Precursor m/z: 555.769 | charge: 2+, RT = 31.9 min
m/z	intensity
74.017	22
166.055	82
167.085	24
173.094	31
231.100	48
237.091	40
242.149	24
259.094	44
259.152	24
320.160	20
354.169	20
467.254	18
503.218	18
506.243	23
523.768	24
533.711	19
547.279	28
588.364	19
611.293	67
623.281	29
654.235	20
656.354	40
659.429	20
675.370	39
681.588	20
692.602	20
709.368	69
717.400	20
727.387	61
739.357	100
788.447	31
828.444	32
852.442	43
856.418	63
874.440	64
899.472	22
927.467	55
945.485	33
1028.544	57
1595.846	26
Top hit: EEIQRAFAM(ox), 0.99
PTMs: oxidation on M9 | Molecular formula: C47H75N13O16S | Monoisotopic mass: 1109.5175 Da | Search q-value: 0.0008 | Precursor neutral mass: 1109.523 Da | Order not fixed by the main ion series: R5-A6
Peak assignments:
166.06  y1
173.09  y2-CH4SO
231.10  a2
237.09  y2
242.15  int. IQ
259.09  b2
320.16  b5-NH3++
354.17  b3-H2O
523.77  precursor-CH4SO++
611.29  y5
709.37  b6-H2O
727.39  b6
739.36  y6
788.45  y7-CH4SO
852.44  y7
856.42  b7-H2O
874.44  b7
927.47  b8-H2O
945.49  b8

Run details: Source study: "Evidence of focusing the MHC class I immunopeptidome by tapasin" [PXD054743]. The sample originates from Homo sapiens. Experimental condition: strain: LCL 721.220; material: B-lymphoblast cell line; genotype: HLA-B*44:02 with tapasin; extract: MHC class I immunoaffinity purified peptides, acid eluted; fraction: 7. No protease digestion was performed before the peptides were measured. The instrument was TripleTOF 5600.